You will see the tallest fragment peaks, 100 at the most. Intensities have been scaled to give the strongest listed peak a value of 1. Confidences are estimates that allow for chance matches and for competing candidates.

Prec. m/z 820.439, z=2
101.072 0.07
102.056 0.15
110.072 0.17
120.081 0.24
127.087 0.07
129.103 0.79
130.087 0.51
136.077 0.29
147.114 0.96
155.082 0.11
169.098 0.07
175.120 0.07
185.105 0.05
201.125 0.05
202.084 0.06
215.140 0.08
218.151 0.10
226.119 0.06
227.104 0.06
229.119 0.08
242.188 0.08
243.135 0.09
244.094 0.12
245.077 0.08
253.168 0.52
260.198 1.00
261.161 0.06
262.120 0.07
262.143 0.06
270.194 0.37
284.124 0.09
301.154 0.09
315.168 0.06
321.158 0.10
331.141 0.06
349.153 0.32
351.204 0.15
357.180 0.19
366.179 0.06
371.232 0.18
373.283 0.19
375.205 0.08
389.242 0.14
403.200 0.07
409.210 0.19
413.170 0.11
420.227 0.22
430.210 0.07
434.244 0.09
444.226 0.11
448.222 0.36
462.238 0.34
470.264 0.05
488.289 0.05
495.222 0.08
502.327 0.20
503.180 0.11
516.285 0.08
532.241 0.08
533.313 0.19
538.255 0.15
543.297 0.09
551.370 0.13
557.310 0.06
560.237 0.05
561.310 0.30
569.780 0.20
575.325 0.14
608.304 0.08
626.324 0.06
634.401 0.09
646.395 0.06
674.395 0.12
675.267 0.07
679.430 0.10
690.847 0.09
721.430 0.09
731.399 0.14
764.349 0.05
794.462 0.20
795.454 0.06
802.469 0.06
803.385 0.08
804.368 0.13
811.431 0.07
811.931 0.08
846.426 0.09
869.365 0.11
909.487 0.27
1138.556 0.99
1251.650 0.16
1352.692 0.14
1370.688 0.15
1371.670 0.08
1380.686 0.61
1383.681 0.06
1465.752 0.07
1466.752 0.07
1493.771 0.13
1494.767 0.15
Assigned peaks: [(101.072, "imm. Q"), (102.056, "imm. E"), (129.103, "y1-18"), (130.087, "y1-17"), (147.114, "y1"), (169.098, "int PA"), (201.125, "int DI-28"), (215.140, "int IE-28"), (229.119, "int DI"), (242.188, "y2-18"), (243.135, "int IE"), (244.094, "int QD"), (253.168, "b2-17"), (260.198, "y2"), (270.194, "b2"), (357.180, "int IQD"), (371.232, "y3-18"), (389.242, "y3"), (502.327, "y4"), (551.370, "b5"), (569.780, "b11^2"), (626.324, "b12^2"), (679.430, "b6"), (690.847, "b13^2"), (731.399, "y7"), (794.462, "b7"), (811.431, "precursor-18^2"), (811.931, "precursor-17^2"), (846.426, "y8"), (909.487, "b8"), (1138.556, "b11"), (1251.650, "b12"), (1352.692, "a13"), (1370.688, "y13"), (1380.686, "b13"), (1493.771, "b14"), (1494.767, "b14 M+1")]
Peptide: IRPAIQDDGGDIELK
Confidence: 99%
Close rivals: n/a
Modified residues: none; Formula: C70H118N20O25; Explained intensity: 57%; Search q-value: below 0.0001; Protein's organism: Candida albicans; Precursor neutral mass: 1638.863 Da; Residues the ladder does not order: I1-R2, P3-I5, G9-D11

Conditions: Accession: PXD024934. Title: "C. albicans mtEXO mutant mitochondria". Origin (species): Candida albicans. Experimental condition: material: isolated mitochondria; extract: FASP trypsin digest. Digested with trypsin. MS2 spectra: HCD, acquired on LTQ Orbitrap Elite.